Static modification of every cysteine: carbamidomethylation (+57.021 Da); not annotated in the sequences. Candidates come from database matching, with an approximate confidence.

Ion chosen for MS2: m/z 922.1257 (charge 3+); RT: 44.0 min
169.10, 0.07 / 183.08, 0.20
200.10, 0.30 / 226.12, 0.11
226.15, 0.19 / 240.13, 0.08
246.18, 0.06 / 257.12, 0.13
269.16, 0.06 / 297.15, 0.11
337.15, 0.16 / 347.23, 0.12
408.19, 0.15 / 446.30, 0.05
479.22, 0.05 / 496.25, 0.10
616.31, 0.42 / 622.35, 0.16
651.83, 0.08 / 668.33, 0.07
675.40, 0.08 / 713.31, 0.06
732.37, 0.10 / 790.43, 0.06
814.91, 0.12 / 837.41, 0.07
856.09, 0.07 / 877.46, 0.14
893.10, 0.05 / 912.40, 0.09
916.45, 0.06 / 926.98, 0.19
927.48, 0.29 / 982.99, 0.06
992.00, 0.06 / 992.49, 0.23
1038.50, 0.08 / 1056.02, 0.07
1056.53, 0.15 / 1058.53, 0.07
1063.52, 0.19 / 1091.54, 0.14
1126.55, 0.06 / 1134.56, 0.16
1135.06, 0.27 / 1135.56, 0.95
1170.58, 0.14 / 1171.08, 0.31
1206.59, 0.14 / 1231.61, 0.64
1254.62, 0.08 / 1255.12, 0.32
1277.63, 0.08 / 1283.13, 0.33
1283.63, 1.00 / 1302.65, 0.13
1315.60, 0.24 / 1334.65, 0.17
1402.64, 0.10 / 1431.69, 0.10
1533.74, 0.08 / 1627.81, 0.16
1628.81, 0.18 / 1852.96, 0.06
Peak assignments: int(PA) (169.10), b2-17 (183.08), b2 (200.10), int(GPA) (226.12), int(PK) (226.15), int(PAA) (240.13), y2 (246.18), b3 (257.12), int(GPAA) (297.15), b4-17 (337.15), y3 (347.23), b5-17 (408.19), y4 (446.30), b6-17 (479.22), b6 (496.25), y12^2+ (616.31), int(PKPVEA) (622.35), y13^2+ (651.83), y6 (675.40), y7 (790.43), y8 (877.46), b10 (912.40), precursor-17^3+ (916.45), y18^2+ (926.98), y18^2+ isotope (927.48), y19-17^2+ (982.99), y9 (992.49), y20^2+ (1056.02), y20^2+ isotope (1056.53), y10 (1063.52), y21^2+ (1091.54), y22-17^2+ (1126.55), y11 (1134.56), y22^2+ (1135.06), y23^2+ (1170.58), y23^2+ isotope (1171.08), y12 (1231.61), y25^2+ (1254.62), y26^2+ (1283.13), y13 (1302.65), y14 (1431.69), b16 (1533.74), y16 (1627.81), y16 isotope (1628.81), y18 (1852.96)
Rank 1: AQGPAASAEEPKPVEAPAAN(+0.98)SDQTVTVK, probability 99%
Chemical formula: C117H190N32O45
Theoretical neutral mass: 2763.3563 Da
Matched intensity: 65%
Bonds covered: 20 of 27
From protein: Brain acid soluble protein 1 (BASP1, P80723)
Species: Homo sapiens
Residues whose order the peaks leave open: A1-Q2, P4-A5, P11-K12, P13-V14, Q23-T24, V27-K28

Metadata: Taxonomy: Homo sapiens. Proteins were cut into peptides with trypsin. How were the spectra acquired? On Orbitrap Fusion Lumos, using HCD.